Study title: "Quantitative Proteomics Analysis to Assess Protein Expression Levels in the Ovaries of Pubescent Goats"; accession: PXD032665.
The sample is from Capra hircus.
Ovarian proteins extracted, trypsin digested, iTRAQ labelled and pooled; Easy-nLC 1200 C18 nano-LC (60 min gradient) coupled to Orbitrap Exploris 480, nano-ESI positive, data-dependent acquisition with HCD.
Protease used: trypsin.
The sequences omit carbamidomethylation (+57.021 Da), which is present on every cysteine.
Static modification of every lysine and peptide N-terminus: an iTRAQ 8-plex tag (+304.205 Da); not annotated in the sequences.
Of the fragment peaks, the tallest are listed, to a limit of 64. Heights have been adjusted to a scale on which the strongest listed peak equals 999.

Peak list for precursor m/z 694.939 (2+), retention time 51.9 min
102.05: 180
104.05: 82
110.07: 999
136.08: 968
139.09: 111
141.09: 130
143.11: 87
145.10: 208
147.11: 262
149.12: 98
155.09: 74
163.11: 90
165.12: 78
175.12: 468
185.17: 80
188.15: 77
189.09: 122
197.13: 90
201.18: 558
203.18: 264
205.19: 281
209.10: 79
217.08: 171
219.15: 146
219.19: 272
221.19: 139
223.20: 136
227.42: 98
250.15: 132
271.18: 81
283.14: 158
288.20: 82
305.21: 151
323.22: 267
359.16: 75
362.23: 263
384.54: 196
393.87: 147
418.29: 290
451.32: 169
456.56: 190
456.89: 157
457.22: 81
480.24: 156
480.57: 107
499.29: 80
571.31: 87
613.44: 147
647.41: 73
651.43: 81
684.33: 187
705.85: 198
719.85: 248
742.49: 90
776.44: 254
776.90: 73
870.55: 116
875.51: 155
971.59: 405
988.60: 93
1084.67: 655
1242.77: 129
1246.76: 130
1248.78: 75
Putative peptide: LTQEVLLLR
Estimated confidence: firm, 99%
Elemental formula: C56[13C]7H113N16[15N]O17; Theoretical neutral mass: 1387.8706 Da; Bond coverage: 8 of 8; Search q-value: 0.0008; Observed mass: 1387.863 Da
Peak identities: b7-NH3 at 1084.67; y1 at 175.12; y8 at 971.59; b1 at 418.29; b4 at 776.44; immonium E at 102.05; b5 at 875.51; y5 at 613.44; y7 at 870.55; b6 at 988.60; y6 at 742.49; y2 at 288.20; y2-NH3 at 271.18; internal TQE at 359.16; b3 at 647.41